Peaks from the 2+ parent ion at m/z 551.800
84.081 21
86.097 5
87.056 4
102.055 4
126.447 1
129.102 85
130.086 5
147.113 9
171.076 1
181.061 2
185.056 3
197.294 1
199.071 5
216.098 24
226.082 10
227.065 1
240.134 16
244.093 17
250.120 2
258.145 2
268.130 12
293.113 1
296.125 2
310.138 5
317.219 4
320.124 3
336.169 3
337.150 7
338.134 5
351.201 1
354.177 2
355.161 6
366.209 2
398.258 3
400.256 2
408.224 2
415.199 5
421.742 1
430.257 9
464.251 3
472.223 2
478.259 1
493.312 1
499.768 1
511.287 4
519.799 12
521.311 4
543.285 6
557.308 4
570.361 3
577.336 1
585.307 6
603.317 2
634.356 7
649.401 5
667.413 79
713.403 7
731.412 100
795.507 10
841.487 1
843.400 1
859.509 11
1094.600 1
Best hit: NEKPGLM(+15.99)GLK (confidence 99%)
Elemental formula: C47H83N13O15S
Share of listed intensity explained: 85%
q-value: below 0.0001
Protein match: Glutathione peroxidase (SMACR_06594, A0A8S8ZXK0)
Location: 175-184
Protein's organism: Sordaria macrospora
Peak assignments:
731.41,y_7
129.10,y_1-H2O
667.41,y_7-CH4SO
216.10,a_2
84.08,imm. K-NH3
244.09,b_2
240.13,EK-H2O internal
519.80,p-CH4SO 2+
859.51,y_8
795.51,y_8-CH4SO
226.08,b_2-H2O
430.26,y_8 2+
147.11,y_1
634.36,y_6
543.29,p-NH3 2+
355.16,b_3-NH3
585.31,PGLM(+15.99)GL internal
130.09,y_1-NH3
86.10,imm. L/I
415.20,PGLM(+15.99) internal
102.06,imm. E
87.06,a_1
317.22,y_3
464.25,y_4
570.36,y_6-CH4SO
398.26,y_8-CH4SO 2+
366.21,y_7 2+
400.26,y_4-CH4SO
258.15,EK internal
472.22,PGLM(+15.99)G internal
354.18,b_3-H2O
421.74,y_8-NH3 2+
843.40,b_8
227.07,b_2-NH3
577.34,y_5

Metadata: Sample from Sordaria macrospora. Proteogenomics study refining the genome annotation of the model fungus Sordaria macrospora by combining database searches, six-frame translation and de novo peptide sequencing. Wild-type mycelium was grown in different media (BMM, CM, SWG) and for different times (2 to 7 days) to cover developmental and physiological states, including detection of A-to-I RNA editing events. Sample conditions: strain: R19027 (wild type); genotype: wild type; genome: PRJNA391581; material: mycelium; time: 7 days; medium: BMM liquid medium; method: trypsin digestion, pH 8. Proteolysis was carried out with trypsin.